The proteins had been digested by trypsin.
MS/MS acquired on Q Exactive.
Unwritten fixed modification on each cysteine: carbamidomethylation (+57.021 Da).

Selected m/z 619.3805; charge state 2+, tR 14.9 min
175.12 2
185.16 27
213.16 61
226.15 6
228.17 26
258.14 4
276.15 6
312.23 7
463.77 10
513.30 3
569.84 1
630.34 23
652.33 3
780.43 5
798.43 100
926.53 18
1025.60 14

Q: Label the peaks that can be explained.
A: 185.16 [a2]; 213.16 [b2]; 226.15 [internal KP]; 228.17 [internal VK]; 258.14 [y2-H2O]; 276.15 [y2]; 312.23 [b3]; 463.77 [y8 2+]; 513.30 [y9 2+]; 569.84 [y10 2+]; 630.34 [y5]; 652.33 [internal PAPKEE]; 780.43 [y7-H2O]; 798.43 [y7]; 926.53 [y8]; 1025.60 [y9]

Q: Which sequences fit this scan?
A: VLVKPAPKEEK
How sure: 99%

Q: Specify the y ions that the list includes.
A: y2, y5, y7, y8, y9 and y10.

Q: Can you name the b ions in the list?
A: b2 and b3.